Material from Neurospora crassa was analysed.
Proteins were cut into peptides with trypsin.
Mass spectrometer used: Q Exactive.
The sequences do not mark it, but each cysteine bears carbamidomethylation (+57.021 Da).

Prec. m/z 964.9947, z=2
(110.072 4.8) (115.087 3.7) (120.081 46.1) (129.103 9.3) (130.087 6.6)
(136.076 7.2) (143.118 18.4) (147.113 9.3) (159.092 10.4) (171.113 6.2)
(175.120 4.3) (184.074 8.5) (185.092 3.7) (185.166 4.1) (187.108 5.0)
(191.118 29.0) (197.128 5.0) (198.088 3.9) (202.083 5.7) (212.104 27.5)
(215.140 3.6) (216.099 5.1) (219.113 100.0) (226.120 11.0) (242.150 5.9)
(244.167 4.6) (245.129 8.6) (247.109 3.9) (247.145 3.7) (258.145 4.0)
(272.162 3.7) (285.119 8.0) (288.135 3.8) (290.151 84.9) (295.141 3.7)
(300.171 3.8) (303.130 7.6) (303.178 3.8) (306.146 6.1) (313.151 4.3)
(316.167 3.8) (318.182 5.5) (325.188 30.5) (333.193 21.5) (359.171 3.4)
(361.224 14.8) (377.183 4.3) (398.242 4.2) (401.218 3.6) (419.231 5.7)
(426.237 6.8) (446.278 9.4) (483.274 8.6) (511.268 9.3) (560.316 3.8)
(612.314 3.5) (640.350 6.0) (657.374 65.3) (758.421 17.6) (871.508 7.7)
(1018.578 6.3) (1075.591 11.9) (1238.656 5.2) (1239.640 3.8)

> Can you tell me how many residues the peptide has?
Residues: 17.

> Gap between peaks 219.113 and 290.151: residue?
The distance between the peaks is 71.038, which fits the residue mass of alanine (A), 71.037.

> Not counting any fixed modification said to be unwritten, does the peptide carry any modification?
No, none to report.

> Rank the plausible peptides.
#1 FAAVSNTYGFLTPNLWK (prob. 98%)

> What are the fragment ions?
ion	m/z
imm. F	120.081
y1-H2O+	129.103
y1-NH3+	130.087
imm. Y	136.076
internal AV-CO	143.118
y1+	147.113
imm. W	159.092
internal AV	171.113
internal SN-H2O	184.074
internal VS	187.108
a2+	191.118
internal LT-H2O	197.128
internal NT-H2O	198.088
internal SN	202.083
internal PN	212.104
internal LT	215.140
internal NT	216.099
b2+	219.113
internal AAV	242.150
internal AVS	258.145
internal SNT-H2O	285.119
b3+	290.151
internal TPN-H2O	295.141
internal LW	300.171
internal SNT	303.130
internal TPN	313.151
y2-NH3+	316.167
internal GFL	318.182
internal PNL	325.188
y2+	333.193
internal GFLT	419.231
internal LTPN	426.237
y3+	446.278
internal PNLW	511.268
y4+	560.316
y5-NH3+	640.350
y5+	657.374
y6+	758.421
y7+	871.508
y8+	1018.578
y9+	1075.591
y10+	1238.656

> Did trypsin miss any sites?
Missed sites: 0.